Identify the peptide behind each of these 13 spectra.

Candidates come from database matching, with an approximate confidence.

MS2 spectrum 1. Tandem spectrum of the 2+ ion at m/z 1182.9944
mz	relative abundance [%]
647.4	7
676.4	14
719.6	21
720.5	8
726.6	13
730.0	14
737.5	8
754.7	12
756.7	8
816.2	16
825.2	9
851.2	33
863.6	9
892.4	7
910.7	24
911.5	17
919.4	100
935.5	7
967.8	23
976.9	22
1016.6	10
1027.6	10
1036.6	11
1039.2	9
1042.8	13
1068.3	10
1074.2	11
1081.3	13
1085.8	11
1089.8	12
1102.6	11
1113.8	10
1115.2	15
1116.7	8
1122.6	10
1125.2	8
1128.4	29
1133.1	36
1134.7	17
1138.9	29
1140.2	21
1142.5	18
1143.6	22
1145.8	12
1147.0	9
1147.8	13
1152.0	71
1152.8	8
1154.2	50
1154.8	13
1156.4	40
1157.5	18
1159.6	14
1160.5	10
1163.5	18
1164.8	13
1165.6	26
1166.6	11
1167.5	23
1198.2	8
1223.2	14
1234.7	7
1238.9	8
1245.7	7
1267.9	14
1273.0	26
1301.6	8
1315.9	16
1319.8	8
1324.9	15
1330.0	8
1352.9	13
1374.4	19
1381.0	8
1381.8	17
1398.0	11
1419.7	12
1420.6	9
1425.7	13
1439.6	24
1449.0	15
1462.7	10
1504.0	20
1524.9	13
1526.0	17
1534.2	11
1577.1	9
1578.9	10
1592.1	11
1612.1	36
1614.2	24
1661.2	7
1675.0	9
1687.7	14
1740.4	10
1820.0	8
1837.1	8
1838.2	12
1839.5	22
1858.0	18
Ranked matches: {"VGEENPGASSGGGDSNSGSTQEGER": "highly likely"}
Interpreted peaks:
y15++ or y6	719.6
b10-NH3	911.5
b15	1301.6
y17	1612.1

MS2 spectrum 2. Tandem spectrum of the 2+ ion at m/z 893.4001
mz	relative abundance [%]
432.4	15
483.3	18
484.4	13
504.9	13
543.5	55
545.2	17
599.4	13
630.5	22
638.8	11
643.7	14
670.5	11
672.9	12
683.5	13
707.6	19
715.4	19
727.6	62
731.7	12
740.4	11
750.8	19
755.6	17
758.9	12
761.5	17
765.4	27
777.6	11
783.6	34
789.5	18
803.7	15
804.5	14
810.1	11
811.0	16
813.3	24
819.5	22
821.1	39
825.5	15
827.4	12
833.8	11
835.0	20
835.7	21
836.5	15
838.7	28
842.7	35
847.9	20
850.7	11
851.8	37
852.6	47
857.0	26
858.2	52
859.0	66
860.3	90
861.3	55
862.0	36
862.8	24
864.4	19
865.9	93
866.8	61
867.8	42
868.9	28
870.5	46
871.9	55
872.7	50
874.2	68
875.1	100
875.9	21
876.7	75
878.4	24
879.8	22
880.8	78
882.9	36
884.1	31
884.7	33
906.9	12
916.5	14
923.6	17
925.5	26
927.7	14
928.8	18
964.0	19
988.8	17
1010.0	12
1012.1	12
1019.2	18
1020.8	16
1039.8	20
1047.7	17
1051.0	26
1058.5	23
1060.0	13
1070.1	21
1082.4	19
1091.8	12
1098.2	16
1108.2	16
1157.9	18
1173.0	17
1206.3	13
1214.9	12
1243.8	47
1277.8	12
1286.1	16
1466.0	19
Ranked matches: {"AADDQKDDEAPSPPSSR": "almost certain"}
Interpreted peaks:
b5-H2O	483.3
y5	543.5
y6	630.5
y12++	643.7
y13++	707.6
y7	727.6
y16++	858.2
p-H2O++	884.7
y9	927.7
b12	1243.8

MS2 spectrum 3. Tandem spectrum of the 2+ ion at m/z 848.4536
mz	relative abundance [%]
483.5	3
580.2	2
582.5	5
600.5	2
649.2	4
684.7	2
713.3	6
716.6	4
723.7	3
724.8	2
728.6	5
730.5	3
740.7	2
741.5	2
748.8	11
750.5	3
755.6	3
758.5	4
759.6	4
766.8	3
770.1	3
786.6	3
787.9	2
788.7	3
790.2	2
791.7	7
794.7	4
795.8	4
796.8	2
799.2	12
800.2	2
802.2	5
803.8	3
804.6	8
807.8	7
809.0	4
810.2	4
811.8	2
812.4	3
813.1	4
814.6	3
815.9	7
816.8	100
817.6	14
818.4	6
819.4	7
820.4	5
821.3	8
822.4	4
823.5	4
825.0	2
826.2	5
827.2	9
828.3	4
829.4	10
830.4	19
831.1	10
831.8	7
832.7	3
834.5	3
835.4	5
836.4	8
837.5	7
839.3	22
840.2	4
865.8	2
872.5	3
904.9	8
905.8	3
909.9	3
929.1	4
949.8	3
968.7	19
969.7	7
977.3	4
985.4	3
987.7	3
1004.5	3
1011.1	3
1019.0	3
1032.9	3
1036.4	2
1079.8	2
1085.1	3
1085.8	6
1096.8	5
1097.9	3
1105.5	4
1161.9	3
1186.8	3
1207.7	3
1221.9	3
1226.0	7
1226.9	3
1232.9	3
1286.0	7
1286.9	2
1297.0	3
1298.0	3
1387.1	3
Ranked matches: {"VTAGAAEKPM(+15.99)ITVTYK": "almost certain"}
Interpreted peaks:
b7-H2O	582.5
b7	600.5
b8	728.6
y14++	748.8
y15++	799.2
p-H2O++	839.3
y8	968.7
y8 13C	969.7
y9-NH3	1079.8
b11	1085.8
y9	1096.8
y9 13C	1097.9
b12	1186.8
b13	1286.0
b13 13C	1286.9
y11	1297.0
y11 13C	1298.0
b14	1387.1

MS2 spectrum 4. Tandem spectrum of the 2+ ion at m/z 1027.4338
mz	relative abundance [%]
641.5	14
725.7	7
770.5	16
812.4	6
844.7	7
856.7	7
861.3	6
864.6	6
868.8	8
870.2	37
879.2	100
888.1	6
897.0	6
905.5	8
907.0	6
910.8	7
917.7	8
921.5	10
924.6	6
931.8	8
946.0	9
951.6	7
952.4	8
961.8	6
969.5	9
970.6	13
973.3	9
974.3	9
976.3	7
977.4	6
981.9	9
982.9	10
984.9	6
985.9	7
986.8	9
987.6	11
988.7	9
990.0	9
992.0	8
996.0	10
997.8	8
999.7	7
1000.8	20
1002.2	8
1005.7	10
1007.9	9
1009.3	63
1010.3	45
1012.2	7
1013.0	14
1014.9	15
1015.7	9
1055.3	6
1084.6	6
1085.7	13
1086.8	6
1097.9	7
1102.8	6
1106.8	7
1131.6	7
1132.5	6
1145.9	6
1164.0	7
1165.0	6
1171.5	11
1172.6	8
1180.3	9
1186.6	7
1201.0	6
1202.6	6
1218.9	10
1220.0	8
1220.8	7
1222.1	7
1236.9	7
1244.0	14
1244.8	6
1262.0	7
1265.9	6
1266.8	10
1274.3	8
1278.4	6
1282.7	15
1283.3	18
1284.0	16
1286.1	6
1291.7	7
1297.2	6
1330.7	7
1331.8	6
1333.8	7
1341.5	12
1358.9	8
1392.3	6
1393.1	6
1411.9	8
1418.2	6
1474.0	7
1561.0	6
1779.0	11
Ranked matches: {"(-17.03)-QWPWDDGTDSLEM(+15.99)AFTR": "almost certain"}
Interpreted peaks:
y5	641.5
y6	770.5
y15-H2O++	870.2
y15++	879.2
b8-H2O	951.6
b8-NH3	952.4
b8	969.5
y8	970.6
b9	1084.6
y9	1085.7
y9 13C	1086.8
b10	1171.5
b10 13C	1172.6
y10	1186.6
y11	1244.0
y11 13C	1244.8
b11-H2O	1266.8
y12	1358.9
b13	1561.0
b15	1779.0

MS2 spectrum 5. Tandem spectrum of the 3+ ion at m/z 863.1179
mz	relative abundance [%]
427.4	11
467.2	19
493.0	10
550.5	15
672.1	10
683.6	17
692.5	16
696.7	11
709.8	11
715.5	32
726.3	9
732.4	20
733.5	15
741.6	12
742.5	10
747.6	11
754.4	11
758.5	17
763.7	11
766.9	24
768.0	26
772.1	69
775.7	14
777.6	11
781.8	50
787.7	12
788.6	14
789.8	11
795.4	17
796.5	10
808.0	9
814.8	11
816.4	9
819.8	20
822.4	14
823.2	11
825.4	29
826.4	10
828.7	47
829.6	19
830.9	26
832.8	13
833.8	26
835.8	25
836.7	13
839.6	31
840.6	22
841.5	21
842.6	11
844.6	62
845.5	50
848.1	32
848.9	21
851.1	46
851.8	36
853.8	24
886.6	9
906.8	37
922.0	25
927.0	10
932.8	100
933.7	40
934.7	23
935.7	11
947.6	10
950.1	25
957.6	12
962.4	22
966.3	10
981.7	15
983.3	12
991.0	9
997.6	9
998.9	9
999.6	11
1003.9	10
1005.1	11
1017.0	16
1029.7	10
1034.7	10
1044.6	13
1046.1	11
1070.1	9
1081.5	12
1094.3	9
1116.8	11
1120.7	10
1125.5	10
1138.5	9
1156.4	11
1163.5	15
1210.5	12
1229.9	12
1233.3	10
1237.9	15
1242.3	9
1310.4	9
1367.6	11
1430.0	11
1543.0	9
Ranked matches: {"VVDIPNSM(+15.99)TVLDELLPLSIEM(+15.99)AR": "highly likely"}
Interpreted peaks:
b4	427.4
b13++	715.5
y13++	758.5
b14++	772.1
y14++	808.0
b15++	828.7

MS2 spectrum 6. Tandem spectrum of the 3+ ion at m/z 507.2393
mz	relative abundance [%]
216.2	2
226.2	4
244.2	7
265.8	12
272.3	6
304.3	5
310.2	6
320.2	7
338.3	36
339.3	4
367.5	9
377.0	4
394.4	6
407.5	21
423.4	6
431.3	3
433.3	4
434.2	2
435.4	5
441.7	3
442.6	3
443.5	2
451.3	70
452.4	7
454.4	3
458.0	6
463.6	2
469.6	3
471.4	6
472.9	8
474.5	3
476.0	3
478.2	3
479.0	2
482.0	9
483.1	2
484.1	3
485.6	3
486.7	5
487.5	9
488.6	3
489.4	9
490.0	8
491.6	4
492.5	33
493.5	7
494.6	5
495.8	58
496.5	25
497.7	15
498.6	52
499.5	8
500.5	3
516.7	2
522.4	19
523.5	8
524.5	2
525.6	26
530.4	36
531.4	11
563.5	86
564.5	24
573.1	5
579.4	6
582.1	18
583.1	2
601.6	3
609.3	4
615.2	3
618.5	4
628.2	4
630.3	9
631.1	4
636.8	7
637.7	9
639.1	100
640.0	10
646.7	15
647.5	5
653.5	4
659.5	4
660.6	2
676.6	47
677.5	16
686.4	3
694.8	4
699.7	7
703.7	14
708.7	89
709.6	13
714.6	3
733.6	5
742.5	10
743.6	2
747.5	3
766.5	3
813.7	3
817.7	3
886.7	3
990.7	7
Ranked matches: {"NENLFDKEPEER": "almost certain"}
Interpreted peaks:
b2	244.2
y4++	265.8
b6++	367.5
y3	433.3
b8++	495.8
y8++	525.6
y4	530.4
y4 13C	531.4
y9++	582.1
y10++	639.1
y11++	703.7

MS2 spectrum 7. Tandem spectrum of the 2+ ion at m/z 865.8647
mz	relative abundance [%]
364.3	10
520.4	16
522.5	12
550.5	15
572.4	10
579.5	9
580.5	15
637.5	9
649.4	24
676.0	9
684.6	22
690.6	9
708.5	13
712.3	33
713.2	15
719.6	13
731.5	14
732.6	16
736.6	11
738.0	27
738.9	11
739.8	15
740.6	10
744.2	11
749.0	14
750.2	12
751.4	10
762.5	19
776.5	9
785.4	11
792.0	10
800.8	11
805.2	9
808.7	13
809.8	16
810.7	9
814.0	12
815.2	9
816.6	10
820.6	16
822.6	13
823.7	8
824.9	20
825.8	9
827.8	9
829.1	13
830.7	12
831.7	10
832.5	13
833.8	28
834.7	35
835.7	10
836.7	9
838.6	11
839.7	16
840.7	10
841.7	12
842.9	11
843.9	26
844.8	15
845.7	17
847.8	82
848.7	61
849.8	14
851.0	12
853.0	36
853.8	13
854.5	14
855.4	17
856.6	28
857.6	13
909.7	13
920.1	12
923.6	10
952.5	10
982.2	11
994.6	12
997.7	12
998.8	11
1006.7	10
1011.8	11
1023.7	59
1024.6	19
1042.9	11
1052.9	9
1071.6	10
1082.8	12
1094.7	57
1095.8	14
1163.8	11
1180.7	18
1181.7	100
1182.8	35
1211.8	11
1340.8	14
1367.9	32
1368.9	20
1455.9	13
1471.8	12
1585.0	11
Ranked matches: {"YAEWSANM(+15.99)LEEDEK": "almost certain"}
Interpreted peaks:
b3	364.3
y4	520.4
a4	522.5
b4	550.5
b5	637.5
y5	649.4
y11++	684.6
b6-H2O	690.6
b6	708.5
y12++	749.0
y6	762.5
b7	822.6
b7 13C	823.7
y7	909.7
b8-NH3	952.5
y8	1023.7
y8 13C	1024.6
b9	1082.8
y9	1094.7
y9 13C	1095.8
y10	1181.7
y10 13C	1182.8
b10	1211.8
b11	1340.8
y11	1367.9
y11 13C	1368.9
b12	1455.9
b13	1585.0

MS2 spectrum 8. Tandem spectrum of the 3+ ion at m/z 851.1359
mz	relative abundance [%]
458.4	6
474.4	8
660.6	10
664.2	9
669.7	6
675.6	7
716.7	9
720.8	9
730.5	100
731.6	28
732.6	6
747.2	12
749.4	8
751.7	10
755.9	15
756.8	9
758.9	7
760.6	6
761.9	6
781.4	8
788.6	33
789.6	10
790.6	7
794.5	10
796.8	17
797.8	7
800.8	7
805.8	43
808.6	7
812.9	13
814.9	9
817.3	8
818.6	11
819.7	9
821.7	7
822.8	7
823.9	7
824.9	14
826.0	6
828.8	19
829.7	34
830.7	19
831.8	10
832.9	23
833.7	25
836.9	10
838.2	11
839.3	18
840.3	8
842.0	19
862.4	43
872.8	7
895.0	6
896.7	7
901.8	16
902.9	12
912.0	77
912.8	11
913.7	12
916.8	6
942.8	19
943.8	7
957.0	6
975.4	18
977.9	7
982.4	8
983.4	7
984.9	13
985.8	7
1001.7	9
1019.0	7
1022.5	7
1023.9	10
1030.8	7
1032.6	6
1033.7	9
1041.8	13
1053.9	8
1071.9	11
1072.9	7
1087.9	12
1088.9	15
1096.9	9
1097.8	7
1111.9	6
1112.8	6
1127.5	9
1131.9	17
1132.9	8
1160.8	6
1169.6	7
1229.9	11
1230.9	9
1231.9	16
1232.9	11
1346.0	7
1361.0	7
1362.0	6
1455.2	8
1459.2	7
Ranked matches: {"ILSGVAQGMTLGTPIAVLVPNTDQR": "highly likely"}
Interpreted peaks:
b14++	664.2
b7	669.7
b15++	720.8
y6	730.5
y6 13C	731.6
y15-H2O++	788.6
b17++	805.8
y7	829.7
y7 13C	830.7
b18++	862.4
b19++	912.0
y17++	913.7
y8	942.8
y8 13C	943.8
y9 or y20++	1041.8
b11	1071.9
b11 13C	1072.9
b13	1229.9
b13 13C	1230.9

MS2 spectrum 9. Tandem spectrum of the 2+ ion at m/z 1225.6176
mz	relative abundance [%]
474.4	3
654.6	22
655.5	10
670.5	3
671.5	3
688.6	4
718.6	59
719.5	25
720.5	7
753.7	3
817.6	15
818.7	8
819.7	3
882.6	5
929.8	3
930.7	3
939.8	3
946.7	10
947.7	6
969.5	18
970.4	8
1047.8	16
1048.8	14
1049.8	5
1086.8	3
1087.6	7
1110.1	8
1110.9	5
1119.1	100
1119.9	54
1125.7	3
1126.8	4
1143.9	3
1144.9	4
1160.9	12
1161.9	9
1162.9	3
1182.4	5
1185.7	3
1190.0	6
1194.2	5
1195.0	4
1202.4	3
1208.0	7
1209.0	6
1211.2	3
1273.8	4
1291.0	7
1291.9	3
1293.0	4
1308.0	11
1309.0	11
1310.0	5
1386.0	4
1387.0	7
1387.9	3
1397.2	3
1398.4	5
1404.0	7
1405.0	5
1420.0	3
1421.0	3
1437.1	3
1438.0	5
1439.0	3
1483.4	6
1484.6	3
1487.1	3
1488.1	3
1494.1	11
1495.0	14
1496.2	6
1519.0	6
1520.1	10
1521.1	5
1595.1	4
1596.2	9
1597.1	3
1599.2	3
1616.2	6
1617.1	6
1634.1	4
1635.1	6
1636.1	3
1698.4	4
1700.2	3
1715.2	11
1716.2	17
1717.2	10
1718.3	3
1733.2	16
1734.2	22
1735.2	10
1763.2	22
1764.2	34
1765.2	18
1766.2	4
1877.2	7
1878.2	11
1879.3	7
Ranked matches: {"TLPVYNPATGEFLTEVPLM(+15.99)GER": "almost certain"}
Interpreted peaks:
y11++	654.6
b6-H2O	670.5
b6-NH3	671.5
b6	688.6
y6	718.6
y6 13C	719.5
y7	817.6
y7 13C	818.7
b9-H2O	939.8
y8	946.7
y8 13C	947.7
y9	1047.8
b11-H2O	1125.7
b11-NH3	1126.8
y10	1160.9
y10 13C	1161.9
b12-NH3	1273.8
y11	1308.0
b13-H2O	1386.0
b13-NH3	1387.0
b13-NH3 13C	1387.9
b13	1404.0
b13 13C	1405.0
y12-NH3	1420.0
y12-NH3 13C	1421.0
y12	1437.1
b14-H2O	1487.1
y13	1494.1
y14	1595.1
b15-H2O	1616.2
b15-NH3	1617.1
b15	1634.1
b16-H2O	1715.2
b16-NH3	1716.2
b16-NH3 13C	1717.2
b16	1733.2
b16 13C	1734.2
y16	1763.2
y17	1877.2

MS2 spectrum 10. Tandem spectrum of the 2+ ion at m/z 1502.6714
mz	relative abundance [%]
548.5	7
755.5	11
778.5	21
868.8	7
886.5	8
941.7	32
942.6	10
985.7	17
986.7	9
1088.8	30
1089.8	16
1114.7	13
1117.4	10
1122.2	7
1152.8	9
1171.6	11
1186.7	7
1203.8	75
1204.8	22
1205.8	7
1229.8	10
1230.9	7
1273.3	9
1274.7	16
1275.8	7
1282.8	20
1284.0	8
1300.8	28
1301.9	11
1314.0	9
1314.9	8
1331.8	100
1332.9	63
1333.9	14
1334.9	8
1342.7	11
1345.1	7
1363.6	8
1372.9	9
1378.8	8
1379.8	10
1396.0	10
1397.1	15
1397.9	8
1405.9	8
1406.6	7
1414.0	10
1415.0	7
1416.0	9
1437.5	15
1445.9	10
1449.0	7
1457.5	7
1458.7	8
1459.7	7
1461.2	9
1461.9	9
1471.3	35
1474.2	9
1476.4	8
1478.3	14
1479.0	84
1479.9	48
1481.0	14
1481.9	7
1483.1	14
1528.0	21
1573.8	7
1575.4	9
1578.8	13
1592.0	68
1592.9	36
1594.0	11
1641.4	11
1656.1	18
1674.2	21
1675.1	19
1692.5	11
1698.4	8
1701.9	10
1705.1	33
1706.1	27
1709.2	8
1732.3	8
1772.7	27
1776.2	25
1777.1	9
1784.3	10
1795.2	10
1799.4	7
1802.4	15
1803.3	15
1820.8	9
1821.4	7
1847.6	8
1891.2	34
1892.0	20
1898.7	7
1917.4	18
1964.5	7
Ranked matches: {"SWIAEDALVEDALLM(+15.99)GADFYETDEER": "almost certain"}
Interpreted peaks:
y4	548.5
y6	778.5
b8-H2O	868.8
y7	941.7
y7 13C	942.6
b9	985.7
b9 13C	986.7
y8	1088.8
y8 13C	1089.8
b10	1114.7
y9-NH3	1186.7
y9	1203.8
y9 13C	1204.8
b11	1229.8
b11 13C	1230.9
b12	1300.8
b12 13C	1301.9
y11	1331.8
y11 13C	1332.9
b13-H2O	1396.0
b13	1414.0
b13 13C	1415.0
y12-NH3	1461.9
y12	1479.0
y12 13C	1479.9
y13	1592.0
y13 13C	1592.9
b15-H2O	1656.1
b15	1674.2
b15 13C	1675.1
y14	1705.1
y14 13C	1706.1
y15	1776.2
y15 13C	1777.1
b17	1802.4
b17 13C	1803.3
y16	1891.2
y16 13C	1892.0
b18	1917.4

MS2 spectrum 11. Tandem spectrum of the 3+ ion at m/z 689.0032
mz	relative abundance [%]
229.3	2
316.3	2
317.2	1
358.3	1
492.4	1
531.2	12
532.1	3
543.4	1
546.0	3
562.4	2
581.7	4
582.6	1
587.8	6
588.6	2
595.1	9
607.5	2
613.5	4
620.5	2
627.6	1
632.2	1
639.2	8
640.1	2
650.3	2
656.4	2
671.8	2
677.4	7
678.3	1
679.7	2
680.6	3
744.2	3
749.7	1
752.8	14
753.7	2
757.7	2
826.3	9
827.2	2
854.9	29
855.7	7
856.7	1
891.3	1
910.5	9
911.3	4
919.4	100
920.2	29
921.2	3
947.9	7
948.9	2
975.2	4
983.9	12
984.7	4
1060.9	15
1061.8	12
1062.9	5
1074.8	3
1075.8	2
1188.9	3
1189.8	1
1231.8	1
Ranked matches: {"VEEGFQVDAFWHQGFLR": "almost certain"}
Interpreted peaks:
b2	229.3
y8++	546.0
y9++	581.7
y10++	639.2
y12++	752.8
y13++	826.3
y14++	854.9
y15++	919.4
y16++	983.9

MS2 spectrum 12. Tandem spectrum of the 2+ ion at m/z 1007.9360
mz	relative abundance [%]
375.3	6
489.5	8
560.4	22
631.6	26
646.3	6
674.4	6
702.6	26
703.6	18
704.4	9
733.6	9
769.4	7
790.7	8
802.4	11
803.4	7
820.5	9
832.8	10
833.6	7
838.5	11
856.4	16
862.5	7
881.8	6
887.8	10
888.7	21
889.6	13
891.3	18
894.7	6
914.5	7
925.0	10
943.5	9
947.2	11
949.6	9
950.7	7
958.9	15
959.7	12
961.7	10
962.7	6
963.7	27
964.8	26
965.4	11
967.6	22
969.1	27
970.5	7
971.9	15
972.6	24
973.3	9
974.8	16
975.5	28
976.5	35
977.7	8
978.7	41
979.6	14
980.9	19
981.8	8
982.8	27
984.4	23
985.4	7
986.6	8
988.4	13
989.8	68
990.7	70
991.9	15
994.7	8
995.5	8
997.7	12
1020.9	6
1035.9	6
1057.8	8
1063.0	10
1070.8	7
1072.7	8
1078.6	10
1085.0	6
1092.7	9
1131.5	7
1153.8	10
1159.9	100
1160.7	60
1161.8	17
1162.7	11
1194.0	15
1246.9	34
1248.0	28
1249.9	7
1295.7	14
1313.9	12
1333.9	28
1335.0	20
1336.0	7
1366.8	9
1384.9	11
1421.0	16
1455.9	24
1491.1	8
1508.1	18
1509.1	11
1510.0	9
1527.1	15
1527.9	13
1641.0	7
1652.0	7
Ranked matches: {"SM(+15.99)EGSSSSSPSSSVAAANAER": "almost certain"}
Interpreted peaks:
y3	375.3
y4	489.5
y5	560.4
y6	631.6
y7	702.6
b8	769.4
b9-H2O	838.5
b9	856.4
y9	888.7
y9 13C	889.6
y19++	891.3
y12	1159.9
y12 13C	1160.7
y13	1246.9
y13 13C	1248.0
b14-H2O	1295.7
b14	1313.9
y14	1333.9
y14 13C	1335.0
b15-H2O	1366.8
b15	1384.9
y15	1421.0
b16	1455.9
y16	1508.1
y16 13C	1509.1
b18	1641.0
y18	1652.0

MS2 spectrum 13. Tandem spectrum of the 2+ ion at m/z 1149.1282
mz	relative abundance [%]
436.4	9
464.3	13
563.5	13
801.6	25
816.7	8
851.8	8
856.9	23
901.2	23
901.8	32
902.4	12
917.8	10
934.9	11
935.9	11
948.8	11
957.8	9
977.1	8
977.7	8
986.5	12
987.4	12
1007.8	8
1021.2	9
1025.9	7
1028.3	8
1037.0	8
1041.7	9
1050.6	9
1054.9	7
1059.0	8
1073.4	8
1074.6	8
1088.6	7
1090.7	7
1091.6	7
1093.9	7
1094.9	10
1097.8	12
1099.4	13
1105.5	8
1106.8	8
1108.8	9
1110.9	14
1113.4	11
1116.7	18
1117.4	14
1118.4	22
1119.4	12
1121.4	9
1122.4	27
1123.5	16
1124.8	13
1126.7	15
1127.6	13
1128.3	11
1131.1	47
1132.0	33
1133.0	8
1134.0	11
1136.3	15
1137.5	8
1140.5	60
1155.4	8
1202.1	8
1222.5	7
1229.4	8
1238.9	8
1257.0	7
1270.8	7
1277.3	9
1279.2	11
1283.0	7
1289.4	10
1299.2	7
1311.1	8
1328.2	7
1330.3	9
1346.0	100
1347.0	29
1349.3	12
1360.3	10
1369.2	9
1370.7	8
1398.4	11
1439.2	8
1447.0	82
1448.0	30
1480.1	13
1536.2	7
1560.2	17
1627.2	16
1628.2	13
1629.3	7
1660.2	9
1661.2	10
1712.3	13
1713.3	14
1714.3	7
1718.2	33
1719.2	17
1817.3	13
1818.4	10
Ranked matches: {"QPVGVVGTITPWNFPLAMITR": "almost certain"}
Interpreted peaks:
b6-NH3	563.5
y7	801.6
b9	851.8
b10-H2O	934.9
b10-NH3	935.9
y8	948.8
y18++	987.4
y19++	1037.0
p-H2O++	1140.5
y11	1346.0
y11 13C	1347.0
y12	1447.0
y12 13C	1448.0
b14-NH3	1480.1
y13	1560.2
y14	1661.2
y15	1718.2
y15 13C	1719.2
y16	1817.3
y16 13C	1818.4

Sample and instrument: Species of origin: Selaginella moellendorffii. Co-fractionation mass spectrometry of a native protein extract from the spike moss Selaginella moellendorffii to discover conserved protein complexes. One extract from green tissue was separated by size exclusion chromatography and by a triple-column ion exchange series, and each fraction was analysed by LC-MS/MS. Digestion of the proteins employed trypsin. Mass spectrometer used: Orbitrap Fusion Lumos. Low-resolution MS/MS; allow 0.5 m/z on fragment masses.